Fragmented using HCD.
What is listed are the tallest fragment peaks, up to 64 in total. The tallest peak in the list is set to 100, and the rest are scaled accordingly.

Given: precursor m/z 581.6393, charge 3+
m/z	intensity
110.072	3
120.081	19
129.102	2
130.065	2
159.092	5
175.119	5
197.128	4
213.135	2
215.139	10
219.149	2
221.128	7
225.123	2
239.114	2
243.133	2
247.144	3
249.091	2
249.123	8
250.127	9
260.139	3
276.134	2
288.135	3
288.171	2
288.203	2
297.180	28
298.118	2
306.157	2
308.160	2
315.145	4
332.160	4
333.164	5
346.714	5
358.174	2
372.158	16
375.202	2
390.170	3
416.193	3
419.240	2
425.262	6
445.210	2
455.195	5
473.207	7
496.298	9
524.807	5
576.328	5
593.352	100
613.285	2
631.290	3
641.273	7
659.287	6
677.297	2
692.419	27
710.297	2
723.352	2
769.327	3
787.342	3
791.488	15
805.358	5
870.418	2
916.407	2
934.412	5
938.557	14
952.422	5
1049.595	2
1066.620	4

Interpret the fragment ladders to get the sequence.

For precursor m/z 581.6393 and charge 3+: neutral mass 1741.896 Da.

y series, reading in from the C-terminus, initial value water plus a proton (19.018):
y1 175.119: +156.101 = R
y2 288.203: +113.084 = L/I
y3 425.262: +137.059 = H
y4 496.298: +71.036 = A
y5 593.352: +97.054 = P
y6 692.419: +99.067 = V
y7 791.488: +99.069 = V
y8 938.557: +147.069 = F
y9 1066.620: +128.063 = Q
Gap from the last y ion to MH+: 676.28 = a stretch that the mass alone does not identify

b ladder from the N-terminus, baseline proton = 1.007:
b2 243.133: +242.126 = a gap that fits E + L/I, or K + N (order open)
b3 390.170: +147.037 = M(+15.99)
b5 677.297: +287.127 = a gap that fits M + R, or T + W (order open)
b6 805.358: +128.061 = Q
b7 952.422: +147.064 = F

These singly charged ions give only part of the sequence: {242.126}M(+15.99){287.127}QFVVPAHLR. I and L are not distinguished.

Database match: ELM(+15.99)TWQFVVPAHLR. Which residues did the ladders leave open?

Gap 242.126 -> EL (242.127)
Gap 287.127 -> TW (287.127)
Whole peptide: calculated 1741.897 Da, measured 1741.896.

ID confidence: 0.99
Assignments: y5+ 593.352, y5++ 297.180, y6+ 692.419, Imm-F 120.081, b3-H2O+ 372.158, y7+ 791.488, y8+ 938.557, a2+ 215.139, y4+ 496.298, b4-H2O+ 473.207, y3+ 425.262, b5-H2O+ 659.287, y1+ 175.119, b7-H2O+ 934.412, y6++ 346.714, Imm-W 159.092, y5-NH3+ 576.328, b7+ 952.422, b6+ 805.358, y9+ 1066.620, int. WQ 315.145, int. VP 197.128, int. TW 288.135, Imm-H 110.072, int. TWQ 416.193, int. TW-CO 260.139, b3+ 390.170, int. FV 247.144, b6-H2O+ 787.342, int. FV-CO 219.149, int. M(+15.99)T 249.091, y2+ 288.203, int. QFV 375.202, b2+ 243.133, y9-NH3+ 1049.595, int. PAHL 419.240, y3++ 213.135, int. QF 276.134, int. PAH 306.157, b2-H2O+ 225.123, b5+ 677.297